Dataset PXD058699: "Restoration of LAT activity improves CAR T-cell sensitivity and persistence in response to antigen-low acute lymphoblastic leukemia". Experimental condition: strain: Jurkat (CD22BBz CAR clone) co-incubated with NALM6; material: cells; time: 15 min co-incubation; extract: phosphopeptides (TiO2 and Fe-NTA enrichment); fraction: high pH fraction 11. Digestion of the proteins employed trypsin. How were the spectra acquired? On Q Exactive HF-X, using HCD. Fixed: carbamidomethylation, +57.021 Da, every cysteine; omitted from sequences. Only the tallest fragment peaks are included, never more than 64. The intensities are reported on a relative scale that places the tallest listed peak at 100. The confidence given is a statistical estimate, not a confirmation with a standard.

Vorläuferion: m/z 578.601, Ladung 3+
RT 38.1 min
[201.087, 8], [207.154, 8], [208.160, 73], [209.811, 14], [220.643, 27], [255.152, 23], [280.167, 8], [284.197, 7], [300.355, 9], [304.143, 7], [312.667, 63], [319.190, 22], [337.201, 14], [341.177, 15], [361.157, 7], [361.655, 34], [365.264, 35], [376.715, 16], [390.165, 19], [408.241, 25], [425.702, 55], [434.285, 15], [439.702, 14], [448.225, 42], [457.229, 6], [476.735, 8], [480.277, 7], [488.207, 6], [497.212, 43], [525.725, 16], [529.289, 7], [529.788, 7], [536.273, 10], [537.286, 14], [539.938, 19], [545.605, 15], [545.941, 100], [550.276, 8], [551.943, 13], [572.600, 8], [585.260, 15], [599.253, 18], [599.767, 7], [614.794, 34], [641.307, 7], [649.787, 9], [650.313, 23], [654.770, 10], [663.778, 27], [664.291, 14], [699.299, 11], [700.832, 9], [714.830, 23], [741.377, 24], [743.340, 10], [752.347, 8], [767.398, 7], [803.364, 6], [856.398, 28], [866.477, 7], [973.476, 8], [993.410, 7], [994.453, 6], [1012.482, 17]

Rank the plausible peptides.
R(+6.02)R(+6.02)DS(+79.97)DGVDGFEAEGK(+4.03), probability 0.99

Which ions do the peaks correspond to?
internal-EA at 201.087 | y2 at 208.160 | b3++ at 220.643 | b4-H3PO4++ at 255.152 | b4++ at 304.143 | b5-H3PO4++ at 312.667 | y3-H2O at 319.190 | y3 at 337.201 | b6-H3PO4++ at 341.177 | b5++ at 361.655 | b6++ at 390.165 | y4 at 408.241 | b7++ at 439.702 | b8-H3PO4++ at 448.225 | b9-H3PO4++ at 476.735 | b8-H2O++ at 488.207 | b8++ at 497.212 | b9++ at 525.725 | y5 at 537.286 | prec-H3PO4+++ at 545.941 | b10-H3PO4++ at 550.276 | prec-H2O+++ at 572.600 | b10++ at 599.253 | b11-H3PO4++ at 614.794 | b12-H3PO4++ at 650.313 | b11-H2O++ at 654.770 | b11++ at 663.778 | b12++ at 699.299 | b13-H3PO4++ at 714.830 | y7 at 741.377 | b14-H3PO4++ at 743.340 | y8 at 856.398 | b8 at 993.410 | y10 at 1012.482

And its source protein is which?
Zinc finger RNA-binding protein (ZFR, Q96KR1), residues 1051 to 1065.

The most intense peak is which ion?
m/z 545.941: prec-H3PO4+++, the whole peptide after loss of phosphoric acid.